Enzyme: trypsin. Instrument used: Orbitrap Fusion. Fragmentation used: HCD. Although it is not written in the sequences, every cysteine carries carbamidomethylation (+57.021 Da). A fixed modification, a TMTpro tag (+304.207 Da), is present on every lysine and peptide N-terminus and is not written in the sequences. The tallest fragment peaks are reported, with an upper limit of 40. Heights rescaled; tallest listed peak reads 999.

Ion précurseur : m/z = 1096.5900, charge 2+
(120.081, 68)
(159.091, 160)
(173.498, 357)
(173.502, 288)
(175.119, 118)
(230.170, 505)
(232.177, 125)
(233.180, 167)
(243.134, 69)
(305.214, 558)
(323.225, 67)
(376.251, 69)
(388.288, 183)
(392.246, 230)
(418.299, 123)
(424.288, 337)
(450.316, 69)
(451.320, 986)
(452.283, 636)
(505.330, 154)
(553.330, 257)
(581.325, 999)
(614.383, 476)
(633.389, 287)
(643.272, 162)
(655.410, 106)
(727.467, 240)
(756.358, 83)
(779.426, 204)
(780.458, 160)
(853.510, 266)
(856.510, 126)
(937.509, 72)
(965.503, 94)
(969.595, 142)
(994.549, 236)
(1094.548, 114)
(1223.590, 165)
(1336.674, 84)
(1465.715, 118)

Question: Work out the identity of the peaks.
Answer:
y1: 451.32
y2: 614.38
y3: 727.47
y4: 856.51
y5: 969.60
b1: 452.28
b2: 581.33
b4: 779.43
b5: 965.50
b6: 1094.55
b7: 1223.59
b8: 1336.67
b9: 1465.72
a1: 424.29
a2: 553.33
a5: 937.51
internal EL: 243.13
internal PTWEE: 643.27
internal PTWEEL: 756.36
imm(F): 120.08
imm(W): 159.09
cleaved tag: 305.21

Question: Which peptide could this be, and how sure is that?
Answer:
1. FEPTWEELELYK 99%

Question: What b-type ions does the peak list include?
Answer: b1, b2, b4, b5, b6, b7, b8 and b9.

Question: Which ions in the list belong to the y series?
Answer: y1, y2, y3, y4 and y5.

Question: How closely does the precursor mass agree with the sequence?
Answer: The calculated m/z is 1096.5922, so the error is -2.0 ppm.